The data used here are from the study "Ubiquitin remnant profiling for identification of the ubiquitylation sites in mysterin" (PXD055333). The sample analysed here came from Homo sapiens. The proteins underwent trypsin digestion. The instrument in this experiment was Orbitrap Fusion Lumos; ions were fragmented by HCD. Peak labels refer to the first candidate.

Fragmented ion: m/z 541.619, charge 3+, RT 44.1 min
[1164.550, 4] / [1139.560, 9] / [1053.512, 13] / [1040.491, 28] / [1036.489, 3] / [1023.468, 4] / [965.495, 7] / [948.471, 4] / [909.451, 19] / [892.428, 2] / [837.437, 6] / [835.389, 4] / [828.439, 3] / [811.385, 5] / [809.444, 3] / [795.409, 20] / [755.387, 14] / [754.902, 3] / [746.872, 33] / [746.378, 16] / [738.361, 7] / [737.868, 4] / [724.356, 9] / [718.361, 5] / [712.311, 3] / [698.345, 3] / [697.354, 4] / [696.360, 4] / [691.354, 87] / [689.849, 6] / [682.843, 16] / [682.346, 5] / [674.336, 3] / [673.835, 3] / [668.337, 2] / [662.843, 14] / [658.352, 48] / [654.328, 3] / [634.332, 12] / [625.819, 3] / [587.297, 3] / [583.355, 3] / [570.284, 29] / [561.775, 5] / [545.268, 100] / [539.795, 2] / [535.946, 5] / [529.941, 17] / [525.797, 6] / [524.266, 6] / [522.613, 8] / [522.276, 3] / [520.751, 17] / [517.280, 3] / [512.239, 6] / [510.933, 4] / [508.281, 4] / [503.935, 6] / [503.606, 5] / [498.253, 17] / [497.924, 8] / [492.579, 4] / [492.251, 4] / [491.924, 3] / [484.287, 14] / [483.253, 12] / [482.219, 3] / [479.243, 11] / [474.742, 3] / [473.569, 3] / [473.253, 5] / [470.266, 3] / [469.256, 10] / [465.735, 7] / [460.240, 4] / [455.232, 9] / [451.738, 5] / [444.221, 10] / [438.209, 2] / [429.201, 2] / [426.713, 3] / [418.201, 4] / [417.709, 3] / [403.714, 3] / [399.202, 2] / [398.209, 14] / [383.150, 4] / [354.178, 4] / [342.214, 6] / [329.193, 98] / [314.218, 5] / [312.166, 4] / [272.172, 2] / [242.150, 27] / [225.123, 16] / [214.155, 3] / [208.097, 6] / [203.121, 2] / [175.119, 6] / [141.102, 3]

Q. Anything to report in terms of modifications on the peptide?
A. Yes; a diglycine remnant of ubiquitin on K3.

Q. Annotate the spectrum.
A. y1 (175.119); a2 (214.155); b2-NH3 (225.123); b2 (242.150); y2 (272.172); y3-NH3 (312.166); int(K(+114.04)V-CO) (314.218); y3 (329.193); int(K(+114.04)V) (342.214); int(MNH) (383.150); y7²⁺ (398.209); y4 (444.221); y8²⁺ (455.232); int(K(+114.04)VM) (473.253); b7-NH3²⁺ (474.742); int(VMNH) (482.219); b7²⁺ (483.253); b3 (484.287); y9-NH3²⁺ (512.239); y9²⁺ (520.751); precursor-NH3³⁺ (535.946); b8²⁺ (539.795); y5 (545.268); y10-NH3²⁺ (561.775); y10²⁺ (570.284); b4 (583.355); int(K(+114.04)VMN) (587.297); y6 (658.352); y11-H2O²⁺ (682.346); y11-NH3²⁺ (682.843); y11²⁺ (691.354); y12-H2O²⁺ (746.378); y12-NH3²⁺ (746.872); y12²⁺ (755.387); y7 (795.409); b6 (828.439); y8-NH3 (892.428); y8 (909.451); b7-NH3 (948.471); b7 (965.495); y9-NH3 (1023.468); y9 (1040.491); y10 (1139.560)

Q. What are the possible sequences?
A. LQK(+114.04)VMNHITDGPR
Confidence: 0.99
Could also be: none

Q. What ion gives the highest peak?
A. Ion y5 is the peak at m/z 545.268: the last 5 residues (TDGPR), charge 1+.